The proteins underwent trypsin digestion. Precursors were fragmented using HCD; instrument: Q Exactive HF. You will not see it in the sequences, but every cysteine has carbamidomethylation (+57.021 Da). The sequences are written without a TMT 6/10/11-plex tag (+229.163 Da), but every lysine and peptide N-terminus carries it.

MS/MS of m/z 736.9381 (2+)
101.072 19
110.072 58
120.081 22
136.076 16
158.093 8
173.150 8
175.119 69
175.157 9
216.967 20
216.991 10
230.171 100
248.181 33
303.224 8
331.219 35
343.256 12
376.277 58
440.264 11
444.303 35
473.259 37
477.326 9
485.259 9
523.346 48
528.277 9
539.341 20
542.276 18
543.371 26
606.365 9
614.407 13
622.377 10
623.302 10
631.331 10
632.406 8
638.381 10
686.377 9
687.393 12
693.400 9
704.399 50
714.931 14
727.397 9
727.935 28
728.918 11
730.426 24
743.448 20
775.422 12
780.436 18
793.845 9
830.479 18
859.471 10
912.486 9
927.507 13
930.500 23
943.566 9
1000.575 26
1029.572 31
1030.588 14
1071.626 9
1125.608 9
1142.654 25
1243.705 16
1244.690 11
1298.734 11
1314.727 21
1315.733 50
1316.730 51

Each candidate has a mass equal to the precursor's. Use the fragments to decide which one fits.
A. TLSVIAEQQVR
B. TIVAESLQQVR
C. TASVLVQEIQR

(B)
In terms of matched b and y ions, the counts are 8 for A, 14 for B and 5 for C.

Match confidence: 99%
Ions assigned:
| m/z | ion |
|---|---|
| 230.17 | whole tag |
| 175.12 | y1 |
| 444.30 | b2 |
| 331.22 | b1 |
| 1029.57 | y9 |
| 727.94 | p-H2O^2+ |
| 543.37 | b3 |
| 1142.65 | y10 |
| 730.43 | y6 |
| 930.50 | y8 |
| 743.45 | b5 |
| 101.07 | imm. Q |
| 830.48 | b6 |
| 614.41 | b4 |
| 859.47 | y7 |
| 912.49 | y8-H2O |
| 1071.63 | b8 |
| 943.57 | b7 |
| 158.09 | y1-NH3 |
| 303.22 | a1 |